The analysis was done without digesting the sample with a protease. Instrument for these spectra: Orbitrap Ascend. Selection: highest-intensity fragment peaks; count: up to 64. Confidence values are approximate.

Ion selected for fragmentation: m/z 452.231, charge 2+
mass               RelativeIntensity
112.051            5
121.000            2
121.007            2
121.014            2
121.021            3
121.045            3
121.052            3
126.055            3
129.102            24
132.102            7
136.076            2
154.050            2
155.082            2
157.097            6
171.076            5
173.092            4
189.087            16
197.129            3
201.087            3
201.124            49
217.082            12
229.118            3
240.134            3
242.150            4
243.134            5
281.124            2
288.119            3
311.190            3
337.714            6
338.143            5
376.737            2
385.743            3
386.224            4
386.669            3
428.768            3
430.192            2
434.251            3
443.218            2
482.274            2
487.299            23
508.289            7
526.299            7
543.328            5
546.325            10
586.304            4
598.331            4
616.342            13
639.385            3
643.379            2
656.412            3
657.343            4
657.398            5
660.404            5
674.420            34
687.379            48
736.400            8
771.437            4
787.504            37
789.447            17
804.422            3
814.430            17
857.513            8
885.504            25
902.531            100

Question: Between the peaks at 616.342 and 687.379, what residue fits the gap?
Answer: The observed gap, 71.037, agrees with the residue mass of alanine (A), 71.037.

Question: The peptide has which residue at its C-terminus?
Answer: Leucine or isoleucine (L/I)

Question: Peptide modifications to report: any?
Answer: No, none.

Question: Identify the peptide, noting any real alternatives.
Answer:
#1 SEAEGARAL [0.99]

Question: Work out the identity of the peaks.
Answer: 132.102 is y1 | 189.087 is a2 | 217.082 is b2 | 288.119 is b3 | 487.299 is y5 | 598.331 is y6-H2O | 616.342 is y6 | 687.379 is y7